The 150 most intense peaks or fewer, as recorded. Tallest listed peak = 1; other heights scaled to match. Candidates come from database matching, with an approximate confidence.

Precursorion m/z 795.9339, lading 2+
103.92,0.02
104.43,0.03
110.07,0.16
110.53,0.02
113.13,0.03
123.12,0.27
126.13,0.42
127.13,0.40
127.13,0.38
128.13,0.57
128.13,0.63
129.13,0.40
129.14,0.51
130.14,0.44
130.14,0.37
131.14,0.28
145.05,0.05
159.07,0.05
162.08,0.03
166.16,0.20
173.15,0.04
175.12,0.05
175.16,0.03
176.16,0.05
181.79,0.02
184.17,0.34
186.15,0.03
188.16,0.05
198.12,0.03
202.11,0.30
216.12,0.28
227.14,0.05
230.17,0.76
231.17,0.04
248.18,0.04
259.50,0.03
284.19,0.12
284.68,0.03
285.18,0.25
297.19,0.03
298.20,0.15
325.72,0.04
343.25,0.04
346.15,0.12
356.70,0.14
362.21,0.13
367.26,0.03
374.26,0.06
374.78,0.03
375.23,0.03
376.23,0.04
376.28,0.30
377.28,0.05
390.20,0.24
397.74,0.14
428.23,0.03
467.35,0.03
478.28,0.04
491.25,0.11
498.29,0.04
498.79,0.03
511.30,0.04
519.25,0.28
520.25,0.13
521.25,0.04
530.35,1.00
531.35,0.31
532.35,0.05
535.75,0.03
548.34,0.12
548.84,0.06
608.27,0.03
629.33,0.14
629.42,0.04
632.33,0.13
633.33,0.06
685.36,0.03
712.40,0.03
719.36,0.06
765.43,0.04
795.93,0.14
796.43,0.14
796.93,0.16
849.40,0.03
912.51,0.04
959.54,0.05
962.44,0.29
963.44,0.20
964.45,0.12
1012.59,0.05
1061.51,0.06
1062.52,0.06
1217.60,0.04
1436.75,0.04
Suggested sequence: [TMT6plex]-C[Carbamidomethyl]EISENVPGK[TMT6plex]
Posterior probability: 99%
Elemental formula: C62[13C]8H117N15[15N]2O22S; Calculated mass: 1589.8489 Da; Precursor mass error: +2.7 ppm; Source protein: Myosin-binding protein C, slow-type (Mybpc1, A0A571BEN1); Protein's organism: Mus musculus; Precursor neutral mass: 1589.853 Da; Order not fixed by the main ion series: E5-N6, P8-G9
Annotated peaks:
376.28 y1
530.35 y3
629.42 y4
959.54 y7
390.20 b1
519.25 b2
632.33 b3
719.36 b4
962.44 b6
1061.51 b7
362.21 a1
491.25 a2
795.93 p^2
230.17 intact tag
126.13 tag reporter
127.13 tag reporter
127.13 tag reporter
128.13 tag reporter
128.13 tag reporter
129.13 tag reporter
129.14 tag reporter
130.14 tag reporter
130.14 tag reporter
131.14 tag reporter
231.17 intact tag iso1
377.28 y1 iso1
520.25 b2 iso1
521.25 b2 iso2
531.35 y3 iso1
633.33 b3 iso1
796.43 p^2 iso1
796.93 p^2 iso2
963.44 b6 iso1
964.45 b6 iso2
1062.52 b7 iso1

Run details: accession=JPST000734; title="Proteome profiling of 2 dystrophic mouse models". The analysed material came from Mus musculus. Sample conditions: strain: C57BL/6 background; material: tibialis anterior muscle; health: mixed: healthy and Duchenne muscular dystrophy models; time: 16 weeks of age; multiplexed genotypes: wild type, mdx, mdx52 (3 mice each); fraction: IEF fraction 69. Enzyme used for proteolysis: trypsin. Spectra were acquired by HCD fragmentation; the instrument was Q Exactive.